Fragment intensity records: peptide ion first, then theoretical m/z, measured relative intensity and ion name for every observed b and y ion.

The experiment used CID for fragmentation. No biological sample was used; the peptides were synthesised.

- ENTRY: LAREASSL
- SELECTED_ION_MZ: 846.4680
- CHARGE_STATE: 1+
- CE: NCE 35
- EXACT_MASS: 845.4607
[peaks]
pk 306.166 1 y3
pk 341.230 8 b3
pk 377.203 1 y4
pk 470.272 7 b4
pk 506.246 2 y5
pk 541.309 4 b5
pk 628.341 4 b6
pk 662.347 11 y6
pk 715.373 11 b7
pk 733.384 100 y7

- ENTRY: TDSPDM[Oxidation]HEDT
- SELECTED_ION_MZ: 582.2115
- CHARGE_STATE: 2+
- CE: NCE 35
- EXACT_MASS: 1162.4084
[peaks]
pk 217.082 29 b2
pk 235.092 3 y2
pk 304.114 18 b3
pk 324.618 1 y5++
pk 364.135 2 y3
pk 382.132 1 y6++
pk 401.167 2 b4
pk 430.658 13 y7++
pk 465.169 41 b8++
pk 474.174 100 y8++
pk 501.194 7 y4
pk 516.194 8 b5
pk 522.682 37 b9++
pk 531.688 12 y9++
pk 648.229 12 y5
pk 763.256 4 y6
pk 800.288 5 b7
pk 860.309 75 y7
pk 929.331 9 b8
pk 947.341 75 y8
pk 1044.357 5 b9
pk 1062.368 2 y9

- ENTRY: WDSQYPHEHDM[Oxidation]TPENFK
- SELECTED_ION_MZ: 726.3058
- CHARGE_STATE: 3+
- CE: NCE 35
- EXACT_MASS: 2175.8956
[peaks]
pk 269.137 1 y4++
pk 294.181 1 y2
pk 302.114 8 b2
pk 317.663 1 y5++
pk 368.187 1 y6++
pk 389.146 4 b3
pk 408.224 8 y3
pk 441.705 1 y7++
pk 499.218 4 y8++
pk 517.204 3 b4
pk 522.214 1 b8++
pk 537.267 1 y4
pk 567.748 8 y9++
pk 590.744 2 b9++
pk 632.269 5 y10++
pk 634.320 15 y5
pk 648.257 5 b10++
pk 680.267 11 b5
pk 700.799 18 y11++
pk 735.367 4 y6
pk 749.325 100 y12++
pk 772.299 3 b12++
pk 777.320 1 b6
pk 820.825 1 b13++
pk 830.857 44 y13++
pk 882.403 8 y7
pk 885.347 6 b14++
pk 894.886 11 y14++
pk 914.379 2 b7
pk 938.402 99 y15++
pk 942.368 2 b15++
pk 995.915 32 y16++
pk 997.430 18 y8
pk 1015.902 6 b16++
pk 1043.422 2 b8
pk 1134.488 2 y9
pk 1180.481 1 b9
pk 1263.531 1 y10
pk 1295.508 1 b10
pk 1400.590 1 y11
pk 1497.643 1 y12

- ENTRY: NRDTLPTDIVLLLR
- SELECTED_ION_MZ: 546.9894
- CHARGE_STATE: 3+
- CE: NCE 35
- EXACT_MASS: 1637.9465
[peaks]
pk 175.119 5 y1
pk 201.147 1 y3++
pk 244.117 2 b4++
pk 257.689 1 y4++
pk 271.151 2 b2
pk 288.203 35 y2
pk 300.659 3 b5++
pk 307.223 4 y5++
pk 349.185 2 b6++
pk 363.765 3 y6++
pk 386.178 2 b3
pk 399.709 8 b7++
pk 401.287 43 y3
pk 421.279 4 y7++
pk 457.222 15 b8++
pk 487.226 5 b4
pk 513.764 40 b9++
pk 514.371 100 y4
pk 520.329 52 y9++
pk 563.299 45 b10++
pk 576.871 3 y10++
pk 600.310 40 b5
pk 613.440 49 y5
pk 619.841 67 b11++
pk 627.395 2 y11++
pk 676.383 68 b12++
pk 684.909 2 y12++
pk 697.363 6 b6
pk 726.524 7 y6
pk 732.925 24 b13++
pk 762.959 3 y13++
pk 798.410 2 b7
pk 841.551 4 y7
pk 913.437 7 b8
pk 942.598 1 y8
pk 1026.521 4 b9
pk 1039.651 1 y9
pk 1125.590 1 b10
pk 1152.735 1 y10
pk 1238.674 1 b11

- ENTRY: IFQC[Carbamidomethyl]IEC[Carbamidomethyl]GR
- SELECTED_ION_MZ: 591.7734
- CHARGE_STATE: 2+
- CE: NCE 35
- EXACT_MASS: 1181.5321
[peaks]
pk 175.119 1 y1
pk 232.140 11 y2
pk 261.110 23 y4++
pk 261.160 23 b2
pk 317.652 1 y5++
pk 389.218 20 b3
pk 392.171 38 y3
pk 397.668 1 y6++
pk 461.697 100 y7++
pk 521.214 69 y4
pk 535.231 45 y8++
pk 549.249 16 b4
pk 634.298 36 y5
pk 662.333 22 b5
pk 791.376 21 b6
pk 794.328 83 y6
pk 922.387 69 y7
pk 951.406 9 b7
pk 1008.428 3 b8
pk 1069.455 5 y8

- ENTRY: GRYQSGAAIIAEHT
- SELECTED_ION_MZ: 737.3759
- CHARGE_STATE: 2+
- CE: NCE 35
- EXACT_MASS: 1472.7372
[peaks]
pk 214.130 1 b2
pk 257.124 10 y2
pk 377.193 1 b3
pk 386.167 4 y3
pk 396.193 1 b8++
pk 413.227 1 y8++
pk 452.735 5 b9++
pk 457.204 12 y4
pk 485.254 1 y10++
pk 505.252 3 b4
pk 509.277 5 b10++
pk 544.796 4 b11++
pk 549.283 1 y11++
pk 570.288 15 y5
pk 592.284 2 b5
pk 609.317 3 b12++
pk 649.305 2 b6
pk 677.847 100 b13++
pk 683.372 5 y6
pk 708.865 1 y13++
pk 720.342 9 b7
pk 754.409 3 y7
pk 791.379 12 b8
pk 825.446 1 y8
pk 882.468 2 y9
pk 904.464 39 b9
pk 969.500 3 y10
pk 1017.548 46 b10
pk 1088.585 33 b11
pk 1097.559 1 y11
pk 1217.627 95 b12
pk 1260.622 3 y12
pk 1354.686 1 b13
pk 1416.723 1 y13

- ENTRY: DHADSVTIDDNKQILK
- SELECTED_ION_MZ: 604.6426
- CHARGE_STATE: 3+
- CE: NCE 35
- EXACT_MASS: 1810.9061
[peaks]
pk 187.144 1 y3++
pk 220.082 1 b4++
pk 251.173 1 y4++
pk 253.093 18 b2
pk 260.197 3 y2
pk 313.132 1 b6++
pk 324.130 5 b3
pk 363.656 2 b7++
pk 372.242 9 y6++
pk 373.281 2 y3
pk 420.198 1 b8++
pk 429.756 10 y7++
pk 439.157 3 b4
pk 477.712 1 b9++
pk 487.269 6 y8++
pk 501.340 4 y4
pk 526.189 2 b5
pk 543.811 7 y9++
pk 592.247 1 b11++
pk 594.335 9 y10++
pk 625.258 4 b6
pk 629.434 3 y5
pk 643.869 3 y11++
pk 656.294 1 b12++
pk 687.385 12 y12++
pk 720.323 6 b13++
pk 726.305 8 b7
pk 743.477 3 y6
pk 744.899 30 y13++
pk 776.866 9 b14++
pk 780.417 100 y14++
pk 833.408 8 b15++
pk 839.389 3 b8
pk 848.947 1 y15++
pk 858.504 4 y7
pk 954.416 3 b9
pk 973.531 12 y8
pk 1069.443 3 b10
pk 1086.615 3 y9
pk 1183.486 1 b11
pk 1187.663 2 y10
pk 1286.731 1 y11
pk 1311.581 1 b12
pk 1552.724 1 b14

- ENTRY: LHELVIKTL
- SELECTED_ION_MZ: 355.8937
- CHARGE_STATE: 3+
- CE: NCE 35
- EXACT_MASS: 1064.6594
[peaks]
pk 126.079 1 b2++
pk 132.102 2 y1
pk 181.126 1 y3++
pk 233.150 7 y2
pk 237.668 25 y4++
pk 247.142 1 b4++
pk 251.150 1 b2
pk 287.202 9 y5++
pk 296.676 46 b5++
pk 361.245 8 y3
pk 380.193 1 b3
pk 408.265 1 y7++
pk 417.266 1 b7++
pk 467.790 6 b8++
pk 474.329 100 y4
pk 493.277 39 b4
pk 573.397 3 y5
pk 592.345 16 b5
pk 705.429 1 b6
pk 833.524 1 b7

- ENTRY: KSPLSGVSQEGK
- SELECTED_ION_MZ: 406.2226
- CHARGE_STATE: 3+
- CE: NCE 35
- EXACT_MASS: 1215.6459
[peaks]
pk 147.113 1 y1
pk 157.097 2 b3++
pk 167.092 1 y3++
pk 204.134 6 y2
pk 213.639 1 b4++
pk 216.134 2 b2
pk 231.121 2 y4++
pk 257.155 4 b5++
pk 274.637 25 y5++
pk 285.666 4 b6++
pk 313.187 2 b3
pk 324.172 11 y6++
pk 333.177 11 y3
pk 335.200 74 b7++
pk 352.682 16 y7++
pk 378.716 23 b8++
pk 396.198 14 y8++
pk 426.271 8 b4
pk 442.745 9 b9++
pk 461.235 17 y4
pk 501.267 5 y10++
pk 507.267 13 b10++
pk 513.303 12 b5
pk 535.777 11 b11++
pk 544.783 5 y11++
pk 548.267 100 y5
pk 570.325 43 b6
pk 647.336 4 y6
pk 669.393 14 b7
pk 704.357 3 y7
pk 756.425 1 b8
pk 791.389 1 y8
pk 904.473 1 y9